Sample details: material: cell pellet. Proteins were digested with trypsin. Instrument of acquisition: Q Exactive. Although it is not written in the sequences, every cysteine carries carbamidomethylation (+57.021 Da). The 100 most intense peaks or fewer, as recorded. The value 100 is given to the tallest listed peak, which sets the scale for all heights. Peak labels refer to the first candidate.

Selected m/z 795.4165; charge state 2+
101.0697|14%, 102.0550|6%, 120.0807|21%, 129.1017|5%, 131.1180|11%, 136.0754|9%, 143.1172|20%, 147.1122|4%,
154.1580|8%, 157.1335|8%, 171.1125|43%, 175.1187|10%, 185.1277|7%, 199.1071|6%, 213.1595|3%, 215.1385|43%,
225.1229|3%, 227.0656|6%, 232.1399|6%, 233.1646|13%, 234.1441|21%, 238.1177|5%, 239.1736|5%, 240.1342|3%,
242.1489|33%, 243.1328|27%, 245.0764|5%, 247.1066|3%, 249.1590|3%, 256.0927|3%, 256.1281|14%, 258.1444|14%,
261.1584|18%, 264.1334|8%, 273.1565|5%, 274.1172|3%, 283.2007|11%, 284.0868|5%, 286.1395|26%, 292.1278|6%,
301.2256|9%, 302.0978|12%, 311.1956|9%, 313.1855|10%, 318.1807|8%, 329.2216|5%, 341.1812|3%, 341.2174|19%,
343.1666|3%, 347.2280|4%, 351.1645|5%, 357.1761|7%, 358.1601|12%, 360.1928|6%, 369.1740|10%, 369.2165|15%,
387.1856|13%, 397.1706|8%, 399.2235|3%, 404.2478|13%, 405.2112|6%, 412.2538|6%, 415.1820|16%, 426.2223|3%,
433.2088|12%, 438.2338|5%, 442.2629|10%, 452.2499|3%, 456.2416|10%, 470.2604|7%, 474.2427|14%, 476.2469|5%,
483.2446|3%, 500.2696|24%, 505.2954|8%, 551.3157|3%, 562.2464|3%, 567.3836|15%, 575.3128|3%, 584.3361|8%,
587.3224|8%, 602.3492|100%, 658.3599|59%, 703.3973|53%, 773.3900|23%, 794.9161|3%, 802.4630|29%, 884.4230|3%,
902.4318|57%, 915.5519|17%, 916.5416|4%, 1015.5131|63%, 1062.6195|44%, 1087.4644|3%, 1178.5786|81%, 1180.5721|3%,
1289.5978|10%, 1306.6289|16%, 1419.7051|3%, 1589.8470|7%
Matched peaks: 175.1187 is y1, 232.1399 is y2, 360.1928 is y3, 474.2427 is y4, 587.3224 is y5, 658.3599 is y6, 773.3900 is y7, 902.4318 is y8, 1015.5131 is y9, 1178.5786 is y10, 1306.6289 is y11, 1419.7051 is y12, 171.1125 is b2, 412.2538 is b4, 575.3128 is b5, 343.1666 is y3-NH3, 884.4230 is y8-H2O, 1289.5978 is y11-NH3, 143.1172 is a2, 313.1855 is ALQ internal, 405.2112 is LQY internal, 476.2469 is ALQY internal, 101.0697 is imm(Q), 102.0550 is imm(E), 136.0754 is imm(Y)
Top hit: VALQYIEDALNQGR (almost certain)
Calculated monoisotopic mass: 1588.8209 Da | Precursor error: -1.6 ppm | Share of listed intensity explained: 35% | Backbone bonds with an ion: 12 of 13 | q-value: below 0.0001 | Order not shown by the fragments: V1-A2
Another precursor seems to contribute: LEDGIFLVTPTGISK (2+), giving 147.1122 is y1, 234.1441 is y2, 243.1328 is b2, 347.2280 is y3, 358.1601 is b3, 404.2478 is y4, 415.1820 is b4, 505.2954 is y5, 602.3492 is y6, 703.3973 is y7, 802.4630 is y8, 915.5519 is y9, 1062.6195 is y10